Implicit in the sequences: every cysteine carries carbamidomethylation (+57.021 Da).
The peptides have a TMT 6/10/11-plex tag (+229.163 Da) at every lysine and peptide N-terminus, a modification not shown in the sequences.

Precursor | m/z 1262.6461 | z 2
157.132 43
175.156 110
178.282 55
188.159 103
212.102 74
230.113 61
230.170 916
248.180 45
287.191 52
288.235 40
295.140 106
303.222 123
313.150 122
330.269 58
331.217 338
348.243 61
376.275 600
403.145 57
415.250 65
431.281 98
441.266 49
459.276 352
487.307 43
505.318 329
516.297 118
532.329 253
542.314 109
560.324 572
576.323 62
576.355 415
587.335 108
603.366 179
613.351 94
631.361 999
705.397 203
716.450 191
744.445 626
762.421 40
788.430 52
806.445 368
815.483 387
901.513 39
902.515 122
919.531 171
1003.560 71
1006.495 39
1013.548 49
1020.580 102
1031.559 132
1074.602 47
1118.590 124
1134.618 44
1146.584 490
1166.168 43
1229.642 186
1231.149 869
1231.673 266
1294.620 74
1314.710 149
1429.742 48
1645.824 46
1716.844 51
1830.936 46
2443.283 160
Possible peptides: {"TQTAIASEDM(ox)PNTLTEAEK": "very strong, 99%"}
Error: -0.1 ppm
Matched intensity: 79%
Bonds covered: 18 of 18
Source protein: Spectrin beta chain, non-erythrocytic 1 (Sptbn1, Q62261)
Position in protein: 1081-1099
Neutral mass: 2523.278 Da
Order not shown by the fragments: none
Annotation: 212.102 [internal-PN], 230.113 [internal-QT], 230.170 [whole tag], 295.140 [internal-PNT-H2O], 303.222 [a(1)], 313.150 [internal-PNT], 331.217 [b(1)], 376.275 [y(1)], 403.145 [internal-ASED], 431.281 [a(2)], 441.266 [b(2)-H2O], 459.276 [b(2)], 487.307 [y(2)-H2O], 505.318 [y(2)], 532.329 [a(3)], 542.314 [b(3)-H2O], 560.324 [b(3)], 576.355 [y(3)], 603.366 [a(4)], 613.351 [b(4)-H2O], 631.361 [b(4)], 705.397 [y(4)], 716.450 [a(5)], 744.445 [b(5)], 788.430 [y(5)-H2O], 806.445 [y(5)], 815.483 [b(6)], 901.513 [y(6)-H2O], 902.515 [b(7)], 919.531 [y(6)], 1003.560 [a(8)], 1013.548 [b(8)-H2O], 1020.580 [y(7)], 1031.559 [b(8)], 1118.590 [a(9)], 1134.618 [y(8)], 1146.584 [b(9)], 1231.673 [y(9)], 1314.710 [y(10)-CH4SO], 1429.742 [y(11)-CH4SO], 1716.844 [y(14)-CH4SO]

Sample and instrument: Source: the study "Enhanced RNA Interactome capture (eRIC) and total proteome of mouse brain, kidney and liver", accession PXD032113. This one is from Mus musculus. The proteins underwent trypsin digestion. MS used: Orbitrap Fusion Lumos.